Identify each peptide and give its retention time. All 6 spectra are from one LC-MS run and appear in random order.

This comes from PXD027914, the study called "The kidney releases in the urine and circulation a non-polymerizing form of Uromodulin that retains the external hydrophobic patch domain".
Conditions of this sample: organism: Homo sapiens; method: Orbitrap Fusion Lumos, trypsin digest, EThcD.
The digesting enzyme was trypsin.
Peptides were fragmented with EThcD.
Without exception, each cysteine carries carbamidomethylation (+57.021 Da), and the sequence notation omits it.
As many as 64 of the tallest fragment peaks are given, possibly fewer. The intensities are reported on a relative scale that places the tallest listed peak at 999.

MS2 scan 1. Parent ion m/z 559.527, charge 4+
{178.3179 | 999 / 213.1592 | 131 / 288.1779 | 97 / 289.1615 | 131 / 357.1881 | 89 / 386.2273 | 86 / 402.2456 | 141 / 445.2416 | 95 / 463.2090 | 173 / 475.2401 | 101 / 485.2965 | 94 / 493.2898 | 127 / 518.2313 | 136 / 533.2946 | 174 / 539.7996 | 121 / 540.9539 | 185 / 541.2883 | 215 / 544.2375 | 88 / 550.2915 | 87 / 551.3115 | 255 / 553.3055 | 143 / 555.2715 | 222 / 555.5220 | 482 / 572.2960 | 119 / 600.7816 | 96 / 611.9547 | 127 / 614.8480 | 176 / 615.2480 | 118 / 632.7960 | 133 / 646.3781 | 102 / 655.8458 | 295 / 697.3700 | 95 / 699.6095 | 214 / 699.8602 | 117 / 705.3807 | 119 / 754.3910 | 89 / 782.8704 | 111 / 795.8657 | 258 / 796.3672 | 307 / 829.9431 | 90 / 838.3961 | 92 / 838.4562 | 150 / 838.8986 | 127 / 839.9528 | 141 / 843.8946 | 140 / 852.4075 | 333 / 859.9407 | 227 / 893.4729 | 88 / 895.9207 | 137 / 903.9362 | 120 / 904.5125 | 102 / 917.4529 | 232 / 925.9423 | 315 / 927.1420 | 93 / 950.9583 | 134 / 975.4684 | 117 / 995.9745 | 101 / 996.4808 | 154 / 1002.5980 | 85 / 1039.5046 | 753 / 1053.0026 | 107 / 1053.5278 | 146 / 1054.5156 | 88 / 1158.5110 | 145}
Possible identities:
#1 RNDDNPNVTDRFELFIGGR (0.99)
Fragment ions: 288.1779 [c2], 289.1615 [y3], 386.2273 [z4], 402.2456 [y4], 463.2090 [b8²⁺], 518.2313 [c4], 533.2946 [z5], 539.7996 [z9²⁺], 540.9539 [y14³⁺], 541.2883 [y14³⁺ iso1], 555.2715 [prec-NH3⁴⁺], 555.5220 [prec-NH3⁴⁺ iso1], 611.9547 [b15³⁺], 615.2480 [b5], 646.3781 [z6], 655.8458 [y11²⁺], 697.3700 [z12²⁺], 705.3807 [y12²⁺], 754.3910 [z13²⁺], 795.8657 [c13²⁺], 796.3672 [c13²⁺ iso1], 843.8946 [b14²⁺], 852.4075 [c14²⁺], 859.9407 [z15²⁺], 917.4529 [z16²⁺], 925.9423 [c15²⁺], 1039.5046 [c18²⁺], 1158.5110 [c10]
tR = 90.6 min

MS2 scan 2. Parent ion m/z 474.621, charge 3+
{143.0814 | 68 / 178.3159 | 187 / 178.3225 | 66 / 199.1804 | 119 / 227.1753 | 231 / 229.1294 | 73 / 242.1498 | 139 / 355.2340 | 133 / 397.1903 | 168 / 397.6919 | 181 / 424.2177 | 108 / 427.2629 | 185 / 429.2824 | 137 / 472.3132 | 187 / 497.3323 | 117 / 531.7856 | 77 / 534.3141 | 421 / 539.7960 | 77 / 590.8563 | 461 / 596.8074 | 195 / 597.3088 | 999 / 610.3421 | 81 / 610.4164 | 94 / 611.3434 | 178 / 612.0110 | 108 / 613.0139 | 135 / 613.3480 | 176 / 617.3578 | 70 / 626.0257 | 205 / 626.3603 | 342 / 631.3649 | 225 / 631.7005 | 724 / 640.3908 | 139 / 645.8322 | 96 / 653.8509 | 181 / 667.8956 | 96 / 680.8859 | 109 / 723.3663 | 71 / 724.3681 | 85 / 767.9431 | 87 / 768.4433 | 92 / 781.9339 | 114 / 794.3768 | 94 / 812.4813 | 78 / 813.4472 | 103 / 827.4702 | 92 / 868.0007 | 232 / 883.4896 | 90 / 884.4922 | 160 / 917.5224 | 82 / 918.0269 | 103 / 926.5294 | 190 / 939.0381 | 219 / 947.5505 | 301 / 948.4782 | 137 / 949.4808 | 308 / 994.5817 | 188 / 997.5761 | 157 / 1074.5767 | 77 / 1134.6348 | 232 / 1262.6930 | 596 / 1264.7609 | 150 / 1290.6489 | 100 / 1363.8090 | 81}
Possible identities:
#1 AAVIGEPTGLKPIR (0.99)
Fragment ions: 143.0814 [b2], 242.1498 [b3], 355.2340 [b4], 427.2629 [y12³⁺], 429.2824 [c5], 497.3323 [z4], 534.3141 [y10²⁺], 590.8563 [y11²⁺], 610.4164 [z5], 640.3908 [y12²⁺], 667.8956 [z13²⁺], 813.4472 [c9], 926.5294 [c10], 994.5817 [z9], 1264.7609 [c13]
tR = 54.1 min

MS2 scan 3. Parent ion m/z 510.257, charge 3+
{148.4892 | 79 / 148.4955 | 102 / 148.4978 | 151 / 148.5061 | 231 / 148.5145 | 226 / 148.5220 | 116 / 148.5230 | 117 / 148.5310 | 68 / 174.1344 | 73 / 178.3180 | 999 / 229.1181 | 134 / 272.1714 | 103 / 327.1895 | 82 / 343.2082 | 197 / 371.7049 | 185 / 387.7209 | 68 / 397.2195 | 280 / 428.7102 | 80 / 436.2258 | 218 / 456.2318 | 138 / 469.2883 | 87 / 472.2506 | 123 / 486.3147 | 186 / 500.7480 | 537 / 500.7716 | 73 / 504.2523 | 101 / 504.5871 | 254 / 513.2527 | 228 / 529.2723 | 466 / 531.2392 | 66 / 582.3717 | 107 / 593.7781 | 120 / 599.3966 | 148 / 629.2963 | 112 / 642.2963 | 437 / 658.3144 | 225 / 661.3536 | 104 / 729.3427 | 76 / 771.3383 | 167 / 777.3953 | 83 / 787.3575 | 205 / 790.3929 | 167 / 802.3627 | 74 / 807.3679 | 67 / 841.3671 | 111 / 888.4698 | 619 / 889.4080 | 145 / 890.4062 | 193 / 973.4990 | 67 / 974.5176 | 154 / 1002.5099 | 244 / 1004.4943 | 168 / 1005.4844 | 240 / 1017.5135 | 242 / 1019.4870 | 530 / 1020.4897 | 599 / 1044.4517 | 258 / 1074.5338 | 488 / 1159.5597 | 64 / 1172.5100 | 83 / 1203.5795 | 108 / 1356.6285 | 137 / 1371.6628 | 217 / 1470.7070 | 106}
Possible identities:
#1 RAIQLCEEGEAPR (0.99)
Fragment ions: 174.1344 [c1], 272.1714 [y2], 327.1895 [z3], 343.2082 [y3], 371.7049 [b6²⁺], 436.2258 [b7²⁺], 456.2318 [z4], 469.2883 [b4], 472.2506 [y4], 486.3147 [c4], 500.7480 [b8²⁺], 504.2523 [prec-H2O³⁺], 513.2527 [z5], 529.2723 [y5], 582.3717 [b5], 593.7781 [b10²⁺], 599.3966 [c5], 629.2963 [b11²⁺], 642.2963 [z6], 658.3144 [y6], 771.3383 [z7], 787.3575 [y7], 888.4698 [c7], 1017.5135 [c8], 1044.4517 [z9], 1074.5338 [c9], 1172.5100 [z10], 1203.5795 [c10], 1356.6285 [z12], 1371.6628 [c12]
tR = 28.7 min

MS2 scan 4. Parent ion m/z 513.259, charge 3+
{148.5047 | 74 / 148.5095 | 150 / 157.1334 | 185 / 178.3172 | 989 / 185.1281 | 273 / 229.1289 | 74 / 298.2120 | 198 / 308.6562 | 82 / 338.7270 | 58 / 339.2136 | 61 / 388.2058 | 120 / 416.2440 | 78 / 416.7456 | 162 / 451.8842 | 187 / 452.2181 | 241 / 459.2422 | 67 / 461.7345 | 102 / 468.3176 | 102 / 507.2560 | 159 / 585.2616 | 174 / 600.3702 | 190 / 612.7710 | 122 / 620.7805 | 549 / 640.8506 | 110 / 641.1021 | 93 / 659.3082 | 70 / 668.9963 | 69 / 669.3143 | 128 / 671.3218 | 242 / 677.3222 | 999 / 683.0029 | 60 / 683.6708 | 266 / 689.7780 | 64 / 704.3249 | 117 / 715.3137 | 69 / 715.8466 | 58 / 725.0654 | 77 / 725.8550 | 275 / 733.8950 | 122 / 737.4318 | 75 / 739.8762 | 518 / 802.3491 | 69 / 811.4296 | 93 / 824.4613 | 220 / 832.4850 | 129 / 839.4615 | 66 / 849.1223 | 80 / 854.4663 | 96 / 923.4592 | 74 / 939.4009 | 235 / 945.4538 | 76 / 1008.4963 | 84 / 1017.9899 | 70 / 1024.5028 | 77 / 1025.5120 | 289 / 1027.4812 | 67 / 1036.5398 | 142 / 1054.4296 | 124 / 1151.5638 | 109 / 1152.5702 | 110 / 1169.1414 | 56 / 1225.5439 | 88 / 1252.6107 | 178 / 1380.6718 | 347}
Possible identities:
#1 ALIAVDHSDPDTQR (0.99)
Fragment ions: 157.1334 [a2], 185.1281 [b2], 298.2120 [b3], 308.6562 [y5²⁺], 388.2058 [z3], 451.8842 [y12³⁺], 452.2181 [y12³⁺ iso1], 461.7345 [b9²⁺], 468.3176 [b5], 507.2560 [prec-H2O³⁺], 585.2616 [y10²⁺], 600.3702 [c6], 612.7710 [z11²⁺], 620.7805 [y11²⁺], 669.3143 [z12²⁺], 677.3222 [y12²⁺], 715.3137 [z6], 725.8550 [z13²⁺], 737.4318 [c7], 802.3491 [z7], 824.4613 [c8], 939.4009 [z8], 1036.5398 [c10], 1054.4296 [z9], 1151.5638 [c11], 1152.5702 [c11 iso1], 1225.5439 [z11+H], 1252.6107 [c12], 1380.6718 [c13]
tR = 35.5 min

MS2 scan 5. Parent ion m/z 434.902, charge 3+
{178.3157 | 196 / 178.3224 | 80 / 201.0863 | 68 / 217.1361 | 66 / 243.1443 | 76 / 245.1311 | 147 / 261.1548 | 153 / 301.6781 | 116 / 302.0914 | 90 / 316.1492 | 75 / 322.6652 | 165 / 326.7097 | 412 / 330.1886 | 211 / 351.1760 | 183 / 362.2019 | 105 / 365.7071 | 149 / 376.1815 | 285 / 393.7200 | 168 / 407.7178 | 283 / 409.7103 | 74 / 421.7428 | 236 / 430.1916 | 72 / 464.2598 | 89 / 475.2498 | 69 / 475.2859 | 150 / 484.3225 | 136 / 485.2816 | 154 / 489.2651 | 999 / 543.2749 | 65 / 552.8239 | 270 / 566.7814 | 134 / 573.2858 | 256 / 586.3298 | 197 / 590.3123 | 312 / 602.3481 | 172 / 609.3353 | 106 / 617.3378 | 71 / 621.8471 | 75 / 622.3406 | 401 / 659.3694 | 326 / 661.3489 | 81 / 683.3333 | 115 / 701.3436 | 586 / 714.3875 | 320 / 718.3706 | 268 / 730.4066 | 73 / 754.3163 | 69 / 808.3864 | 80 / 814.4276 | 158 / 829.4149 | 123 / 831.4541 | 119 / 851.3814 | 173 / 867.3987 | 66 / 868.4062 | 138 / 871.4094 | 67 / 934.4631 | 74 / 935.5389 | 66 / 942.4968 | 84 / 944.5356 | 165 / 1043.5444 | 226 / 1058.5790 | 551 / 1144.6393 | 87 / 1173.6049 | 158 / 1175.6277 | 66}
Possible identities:
#1 KDTIDAGLLNDK (0.99)
Fragment ions: 261.1548 [c2], 301.6781 [y5²⁺], 322.6652 [b6²⁺], 330.1886 [y6²⁺], 351.1760 [b7²⁺], 362.2019 [c3], 365.7071 [y7²⁺], 376.1815 [y3], 407.7178 [b8²⁺], 464.2598 [b9²⁺], 475.2859 [c4], 489.2651 [y4], 573.2858 [b5], 586.3298 [z5], 590.3123 [c5], 602.3481 [y5], 659.3694 [y6], 661.3489 [c6], 683.3333 [b7-H2O], 701.3436 [b7], 714.3875 [z7], 718.3706 [c7], 730.4066 [y7], 814.4276 [b8], 829.4149 [z8], 831.4541 [c8], 942.4968 [z9], 944.5356 [c9], 1043.5444 [z10], 1058.5790 [c10], 1173.6049 [c11]
tR = 44.3 min

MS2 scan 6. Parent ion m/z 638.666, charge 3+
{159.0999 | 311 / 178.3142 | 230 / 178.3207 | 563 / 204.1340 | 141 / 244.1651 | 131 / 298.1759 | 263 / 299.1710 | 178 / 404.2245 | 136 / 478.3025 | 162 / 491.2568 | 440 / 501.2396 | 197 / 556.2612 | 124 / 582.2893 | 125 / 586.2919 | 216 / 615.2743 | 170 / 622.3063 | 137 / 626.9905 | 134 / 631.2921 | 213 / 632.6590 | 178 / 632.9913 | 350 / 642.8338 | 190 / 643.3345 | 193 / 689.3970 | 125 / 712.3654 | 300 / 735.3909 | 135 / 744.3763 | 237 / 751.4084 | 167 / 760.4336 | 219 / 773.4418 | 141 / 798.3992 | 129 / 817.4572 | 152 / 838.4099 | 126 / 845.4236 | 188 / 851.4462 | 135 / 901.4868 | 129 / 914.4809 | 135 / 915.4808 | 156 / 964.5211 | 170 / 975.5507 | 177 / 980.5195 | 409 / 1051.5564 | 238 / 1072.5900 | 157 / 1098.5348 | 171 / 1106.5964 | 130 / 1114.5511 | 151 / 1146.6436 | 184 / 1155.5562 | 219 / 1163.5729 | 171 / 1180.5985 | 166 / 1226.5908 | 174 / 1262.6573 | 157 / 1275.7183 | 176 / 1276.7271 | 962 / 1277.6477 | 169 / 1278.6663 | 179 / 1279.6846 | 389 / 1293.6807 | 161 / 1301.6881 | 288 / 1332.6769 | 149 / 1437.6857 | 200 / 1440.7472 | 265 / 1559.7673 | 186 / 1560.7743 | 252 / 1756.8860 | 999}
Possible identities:
#1 LYLANPAGFSEIFSTQR (0.99)
Fragment ions: 159.0999 [z1], 299.1710 [internal LAN], 404.2245 [y3], 478.3025 [c4], 491.2568 [y4], 586.2919 [y10²⁺], 622.3063 [z5], 632.6590 [prec-H2O³⁺], 632.9913 [prec-NH3³⁺], 689.3970 [c6], 735.3909 [z6], 751.4084 [y6], 760.4336 [c7], 817.4572 [c8], 964.5211 [c9], 1051.5564 [c10], 1098.5348 [z9], 1114.5511 [y9], 1155.5562 [z10], 1163.5729 [b11], 1180.5985 [c11], 1226.5908 [z11], 1293.6807 [c12], 1437.6857 [z13], 1440.7472 [c13], 1756.8860 [c16]
tR = 137.9 min